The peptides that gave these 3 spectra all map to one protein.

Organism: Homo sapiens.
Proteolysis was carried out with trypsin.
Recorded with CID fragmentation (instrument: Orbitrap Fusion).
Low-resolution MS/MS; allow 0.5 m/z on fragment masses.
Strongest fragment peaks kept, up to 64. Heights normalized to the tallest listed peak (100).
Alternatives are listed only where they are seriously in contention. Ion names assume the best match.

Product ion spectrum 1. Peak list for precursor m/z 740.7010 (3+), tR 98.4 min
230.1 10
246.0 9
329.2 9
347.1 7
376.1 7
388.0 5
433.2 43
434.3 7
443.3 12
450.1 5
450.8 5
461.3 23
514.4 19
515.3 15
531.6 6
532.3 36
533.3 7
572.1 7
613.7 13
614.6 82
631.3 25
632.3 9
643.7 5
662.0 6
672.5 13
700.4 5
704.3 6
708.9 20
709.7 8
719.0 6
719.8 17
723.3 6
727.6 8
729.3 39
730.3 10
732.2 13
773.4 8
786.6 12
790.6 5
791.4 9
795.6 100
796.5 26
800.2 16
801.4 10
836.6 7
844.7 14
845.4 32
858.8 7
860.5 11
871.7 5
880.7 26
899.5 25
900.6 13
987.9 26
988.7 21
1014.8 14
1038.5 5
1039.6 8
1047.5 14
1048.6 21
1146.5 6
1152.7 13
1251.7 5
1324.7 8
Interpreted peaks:
795.6 b13++
532.3 y5
845.4 b14++
987.9 b17++
880.7 b15++
631.3 y6
899.5 b7
461.3 y4
514.4 b3
900.6 b7 M+1
443.3 y4-H2O
786.6 b13-H2O++
632.3 y6 M+1
329.2 y3-H2O
246.0 y2
347.1 y3
533.3 y5 M+1
1146.5 b9
Top hit: (+229.16)-GNIDGNVSC(+57.02)SENLVANTAR (99%)

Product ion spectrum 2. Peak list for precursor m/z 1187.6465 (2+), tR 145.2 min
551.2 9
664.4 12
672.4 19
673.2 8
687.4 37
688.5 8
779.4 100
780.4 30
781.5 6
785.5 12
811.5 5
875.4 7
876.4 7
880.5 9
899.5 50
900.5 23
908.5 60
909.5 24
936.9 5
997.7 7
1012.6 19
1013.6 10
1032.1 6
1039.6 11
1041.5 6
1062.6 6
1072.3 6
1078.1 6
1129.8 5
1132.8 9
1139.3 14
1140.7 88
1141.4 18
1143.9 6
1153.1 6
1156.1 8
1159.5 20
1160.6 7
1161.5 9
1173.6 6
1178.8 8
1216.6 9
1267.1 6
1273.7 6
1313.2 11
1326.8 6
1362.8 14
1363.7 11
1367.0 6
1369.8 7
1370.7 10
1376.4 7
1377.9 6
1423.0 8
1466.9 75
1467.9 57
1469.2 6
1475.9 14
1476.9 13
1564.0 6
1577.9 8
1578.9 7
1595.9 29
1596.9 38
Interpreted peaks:
779.4 b5
1466.9 y13
908.5 b6
1467.9 y13 M+1
899.5 y8
687.4 y6
780.4 b5 M+1
1595.9 y14
909.5 b6 M+1
900.5 y8 M+1
1012.6 y9
1475.9 b11
1362.8 b10
1476.9 b11 M+1
664.4 b4
785.5 y7-NH3
1363.7 b10 M+1
1013.6 y9 M+1
880.5 a6
551.2 b3
1577.9 y14-H2O
1178.8 prec-H2O++
688.5 y6 M+1
1369.8 y12
Top hit: (+229.16)-SFSLDEPPLFIPDNIATIR (99%)

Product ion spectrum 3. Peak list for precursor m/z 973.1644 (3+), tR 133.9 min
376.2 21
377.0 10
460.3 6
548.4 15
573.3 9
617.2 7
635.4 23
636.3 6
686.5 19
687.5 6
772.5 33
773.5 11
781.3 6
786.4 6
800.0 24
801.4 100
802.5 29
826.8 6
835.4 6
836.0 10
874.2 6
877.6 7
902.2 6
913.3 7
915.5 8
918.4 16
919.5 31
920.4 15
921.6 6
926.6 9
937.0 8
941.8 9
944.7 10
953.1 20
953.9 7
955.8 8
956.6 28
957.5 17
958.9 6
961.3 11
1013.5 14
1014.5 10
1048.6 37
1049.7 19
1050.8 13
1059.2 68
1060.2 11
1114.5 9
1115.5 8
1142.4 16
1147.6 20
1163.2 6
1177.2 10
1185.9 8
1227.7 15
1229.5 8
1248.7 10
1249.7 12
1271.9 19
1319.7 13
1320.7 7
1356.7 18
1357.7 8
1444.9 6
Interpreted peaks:
801.4 b5
1059.2 y17++
1048.6 y7
772.5 y5
919.5 y6
802.5 b5 M+1
800.0 b12++
635.4 y4
376.2 y1
953.1 y15++
1147.6 y8
1049.7 y7 M+1
686.5 b4
1271.9 b21++
1356.7 b10
1142.4 b18++
920.4 y6 M+1
1227.7 b9
548.4 y3
1013.5 b7
1319.7 y10
1014.5 b7 M+1
1248.7 y9
926.6 b15-H2O++
1114.5 b8
573.3 b3
1357.7 b10 M+1
1185.9 b19++
1115.5 b8 M+1
1229.5 y20++
1320.7 y10 M+1
835.4 b13++
687.5 b4 M+1
781.3 y12++
636.3 y4 M+1
460.3 b2
Top hit: (+229.16)-TEILDPDTLENQATVEFHSGDK(+229.16) (99%)

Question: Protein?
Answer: PHD finger protein 3 (PHF3, Q92576).